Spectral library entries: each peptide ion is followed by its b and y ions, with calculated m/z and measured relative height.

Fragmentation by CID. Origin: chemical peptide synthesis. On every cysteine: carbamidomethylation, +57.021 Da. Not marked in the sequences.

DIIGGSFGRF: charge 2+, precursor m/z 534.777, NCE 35
• 166.0863	4 y1
• 229.1183	44 b2
• 322.1874	3 y2
• 335.6690	1 y6++
• 342.2024	30 b3
• 364.1797	1 y7++
• 379.2088	15 y3
• 399.2238	15 b4
• 420.7218	89 y8++
• 452.2378	15 b9++
• 456.2453	6 b5
• 477.2638	1 y9++
• 526.2772	51 y4
• 543.2773	4 b6
• 613.3093	10 y5
• 670.3307	28 y6
• 690.3457	6 b7
• 727.3522	100 y7
• 747.3672	2 b8
• 840.4363	53 y8
• 903.4683	15 b9
• 953.5203	1 y9

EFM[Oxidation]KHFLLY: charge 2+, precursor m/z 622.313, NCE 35
• 182.0812	2 y1
• 277.1183	2 b2
• 295.1652	32 y2
• 345.1574	1 b5++
• 346.6920	1 y5++
• 408.2493	3 y3
• 410.7394	2 y6++
• 418.6916	1 b6++
• 424.1537	3 b3
• 475.2336	15 b7++
• 484.2571	12 y7++
• 531.7757	100 b8++
• 552.2487	2 b4
• 555.3177	4 y4
• 557.7913	13 y8++
• 689.3076	1 b5
• 692.3766	8 y5
• 820.4716	10 y6
• 836.3760	11 b6
• 949.4600	33 b7
• 967.5070	5 y7
• 1062.5441	4 b8

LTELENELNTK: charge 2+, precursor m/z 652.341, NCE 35
• 215.1390	14 b2
• 248.1605	15 y2
• 344.1816	24 b3
• 362.2034	45 y3
• 424.2114	1 y7++
• 457.2657	21 b4
• 475.2875	38 y4
• 480.7535	1 y8++
• 545.2748	25 y9++
• 586.3083	32 b5
• 595.7986	24 y10++
• 604.3301	20 y5
• 700.3512	11 b6
• 718.3730	83 y6
• 829.3938	21 b7
• 847.4156	100 y7
• 942.4778	28 b8
• 960.4996	73 y8
• 1056.5208	19 b9
• 1089.5422	84 y9
• 1157.5685	9 b10
• 1190.5900	7 y10

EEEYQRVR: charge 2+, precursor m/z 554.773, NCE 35
• 175.1190	15 y1
• 259.0925	2 b2
• 274.1874	10 y2
• 279.6772	1 y4++
• 361.2088	54 y5++
• 388.1351	3 b3
• 418.1827	2 b6++
• 425.7301	94 y6++
• 430.2885	6 y3
• 490.2514	100 y7++
• 679.2570	2 b5
• 721.4104	4 y5
• 835.3581	12 b6
• 850.4530	2 y6
• 934.4265	22 b7
• 979.4955	1 y7

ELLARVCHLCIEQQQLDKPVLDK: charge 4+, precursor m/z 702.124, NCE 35
• 243.1339	3 b2
• 262.1397	4 y2
• 272.1605	3 y7+++
• 286.1761	1 y5++
• 292.1818	1 b5++
• 327.1762	2 b8+++
• 341.7159	5 b6++
• 350.2236	9 y6++
• 356.2180	1 b3
• 364.8709	1 b9+++
• 375.2238	6 y3
• 395.2276	1 y10+++
• 407.7371	3 y7++
• 418.2145	1 b10+++
• 421.7313	1 b7++
• 427.2551	1 b4
• 464.2791	6 y8++
• 474.2922	2 y4
• 490.2607	17 b8++
• 518.6226	3 y13+++
• 528.3084	4 y9++
• 541.6096	2 b13+++
• 546.8028	16 b9++
• 571.3450	29 y5
• 583.3562	7 b5
• 584.2958	12 b14+++
• 592.3377	1 y10++
• 609.6609	21 y15+++
• 626.8181	11 b10++
• 655.3472	14 y16+++
• 656.3670	14 y11++
• 664.6766	25 b16+++
• 682.4246	15 b6
• 683.3601	100 b11++
• 703.0190	1 b17+++
• 708.6907	1 y17+++
• 720.8883	4 y12++
• 745.7173	1 b18+++
• 747.8814	11 b12++
• 777.4303	30 y13++
• 811.9107	39 b13++
• 814.4669	26 y7
• 817.4263	21 y20+++
• 842.4553	12 b7
• 848.7857	7 b21+++
• 855.1210	43 y21+++
• 857.4456	61 y14++
• 875.9400	15 b14++
• 892.8157	6 y22+++
• 913.9877	35 y15++
• 927.5510	25 y8
• 939.9693	24 b15++
• 979.5142	18 b8
• 982.5172	9 y16++
• 996.5113	11 b16++
• 1054.0248	24 b17++
• 1055.6095	20 y9
• 1062.5325	1 y17++
• 1092.5983	3 b9
• 1118.0723	4 b18++
• 1166.5986	3 b19++
• 1183.6681	3 y10
• 1216.1328	1 b20++
• 1225.6357	1 y20++
• 1252.6289	1 b10
• 1272.6749	1 b21++
• 1311.7267	1 y11
• 1338.7198	1 y22++
• 1365.7130	1 b11
• 1440.7693	1 y12
• 1553.8534	1 y13

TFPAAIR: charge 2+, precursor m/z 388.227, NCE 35
• 175.1190	1 y1
• 249.1234	57 b2
• 264.1686	77 y5++
• 288.2030	1 y2
• 337.7029	1 y6++
• 346.1761	1 b3
• 359.2401	2 y3
• 417.2133	1 b4
• 430.2773	1 y4
• 488.2504	1 b5
• 527.3300	100 y5
• 601.3344	1 b6
• 674.3984	1 y6